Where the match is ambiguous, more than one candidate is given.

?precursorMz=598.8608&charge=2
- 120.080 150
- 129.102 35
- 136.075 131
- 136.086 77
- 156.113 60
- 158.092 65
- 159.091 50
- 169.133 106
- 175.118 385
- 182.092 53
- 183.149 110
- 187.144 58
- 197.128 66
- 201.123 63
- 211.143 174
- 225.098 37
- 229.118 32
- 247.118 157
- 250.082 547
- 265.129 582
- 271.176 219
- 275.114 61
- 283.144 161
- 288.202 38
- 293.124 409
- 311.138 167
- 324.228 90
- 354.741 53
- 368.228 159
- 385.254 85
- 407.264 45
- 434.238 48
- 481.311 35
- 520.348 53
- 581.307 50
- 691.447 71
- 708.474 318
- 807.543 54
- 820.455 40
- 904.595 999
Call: (+26)-EHPVPLLPIR, probability 85% / something unlisted, probability 15%
PTMs: an acetaldehyde adduct on the N-terminus
Monoisotopic mass: 1195.7077 Da
Matched intensity: 69%
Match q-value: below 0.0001
Protein: Hematopoietic lineage cell-specific protein (HCLS1, P14317)
Protein positions: 322-331
Organism: Homo sapiens
Precursor neutral mass: 1195.707 Da
Residues whose order the peaks leave open: E1-H2, P5-L7
What each peak is: y1 +R 175.118 | y2 +I 288.202 | y3 +P 385.254 | y6 +PLL 708.474 | y6²⁺ 354.741 | y7 +V 807.543 | y8 +P 904.595 | b2 +(+26)-EH 293.124 | y1-NH3 158.092 | y2-NH3 271.176 | y3-NH3 368.228 | y4-NH3 481.311 | y6-NH3 691.447 | b2-H2O 275.114 | a2 265.129 | internal PV-CO 169.133 | internal PL-CO 183.149 | internal PV 197.128 | internal PL 211.143 | internal PLL 324.228 | internal PVPL 407.264 | internal PVPLL 520.348

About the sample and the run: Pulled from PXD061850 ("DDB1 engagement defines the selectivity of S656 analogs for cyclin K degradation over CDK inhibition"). The sample was obtained from Homo sapiens. OCI-AML5 cells treated with DMSO or 8 µM S656 for 5 h, lysed in Triton X-100 buffer, trypsin digested; Q Exactive HF with FAIMS stepping six compensation voltages, m/z 540-661 window; PEAKS X Pro and DEP analysis. Sample details: strain: OCI-AML5; material: cells. Digestion enzyme: trypsin. The fragmentation method was HCD, and the measurements were made on Q Exactive HF.